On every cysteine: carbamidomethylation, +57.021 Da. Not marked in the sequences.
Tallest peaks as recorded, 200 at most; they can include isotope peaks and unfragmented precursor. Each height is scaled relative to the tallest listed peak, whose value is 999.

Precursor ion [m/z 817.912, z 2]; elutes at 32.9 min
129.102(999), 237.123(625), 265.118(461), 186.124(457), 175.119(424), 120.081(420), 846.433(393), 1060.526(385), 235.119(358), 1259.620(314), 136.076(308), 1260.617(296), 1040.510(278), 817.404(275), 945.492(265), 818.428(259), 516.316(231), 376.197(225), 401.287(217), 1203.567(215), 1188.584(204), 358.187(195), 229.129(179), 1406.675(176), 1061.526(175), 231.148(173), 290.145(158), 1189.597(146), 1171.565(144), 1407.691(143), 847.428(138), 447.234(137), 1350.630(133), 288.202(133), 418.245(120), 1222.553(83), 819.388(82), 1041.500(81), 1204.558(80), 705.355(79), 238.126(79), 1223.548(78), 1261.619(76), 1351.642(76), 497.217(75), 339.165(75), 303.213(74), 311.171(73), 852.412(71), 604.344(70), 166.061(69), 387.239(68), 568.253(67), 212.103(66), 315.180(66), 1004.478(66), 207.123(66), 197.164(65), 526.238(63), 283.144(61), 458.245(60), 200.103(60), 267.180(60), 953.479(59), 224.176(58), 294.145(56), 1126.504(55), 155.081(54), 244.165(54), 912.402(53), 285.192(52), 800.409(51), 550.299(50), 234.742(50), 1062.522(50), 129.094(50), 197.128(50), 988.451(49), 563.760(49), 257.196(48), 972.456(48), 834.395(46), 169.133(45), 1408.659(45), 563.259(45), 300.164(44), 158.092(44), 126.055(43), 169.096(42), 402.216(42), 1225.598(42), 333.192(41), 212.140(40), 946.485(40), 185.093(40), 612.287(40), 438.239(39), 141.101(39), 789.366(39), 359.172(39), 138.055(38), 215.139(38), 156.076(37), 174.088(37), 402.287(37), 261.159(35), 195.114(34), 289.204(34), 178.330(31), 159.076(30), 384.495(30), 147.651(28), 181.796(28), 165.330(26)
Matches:
  [+43.0058]-GKFAQDVSQDDLIR (prob. 99%)
Modifications: carbamylation on the N-terminus | Molecular formula: C69H111N21O25 | Theoretical neutral mass: 1633.8060 Da | Share of listed intensity explained: 35% | Bond coverage: 11 of 13 | Species: Homo sapiens | Observed mass: 1633.809 Da | Stretches of unproven order: G1-K2, S8-Q9
Assignments: 120.081 [immonium F], 158.092 [y1-NH3], 175.119 [y1], 212.103 [b2-NH3], 229.129 [b2], 288.202 [y2], 289.204 [y2 isotope], 358.187 [b3-H2O], 359.172 [b3-NH3], 376.197 [b3], 401.287 [y3], 402.287 [y3 isotope], 447.234 [b4], 516.316 [y4], 846.433 [y7], 945.492 [y8], 1004.478 [b9], 1060.526 [y9], 1061.526 [y9 isotope], 1062.522 [y9 2nd isotope], 1171.565 [y10-NH3], 1188.584 [y10], 1189.597 [y10 isotope], 1259.620 [y11], 1260.617 [y11 isotope], 1261.619 [y11 2nd isotope]

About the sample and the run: The origin of the sample is Homo sapiens. Sample conditions: material: lung tissue; clinical group: adjacent non-tumor lung; method: label-free LC-MS/MS, Q Exactive, basic reversed-phase fractionation; fraction: bRPLC fraction 06. The protease used was trypsin. Spectra were acquired by HCD fragmentation.